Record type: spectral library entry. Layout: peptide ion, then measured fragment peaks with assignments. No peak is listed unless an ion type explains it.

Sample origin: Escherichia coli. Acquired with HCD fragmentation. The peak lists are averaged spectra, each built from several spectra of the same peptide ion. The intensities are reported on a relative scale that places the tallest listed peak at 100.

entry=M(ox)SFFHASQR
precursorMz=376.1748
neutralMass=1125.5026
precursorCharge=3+
# Product m/z|height|Ion
120.081|100|immonium F
598.305|71|y5
461.246|65|y4
299.656|57|y5²⁺
110.072|34|immonium H
745.372|32|y6
373.190|23|y6²⁺
390.209|18|y3
175.119|15|y1
446.725|13|y7²⁺
285.135|6|internal-FH
581.278|5|y5-NH3
END
P(correct): 0.99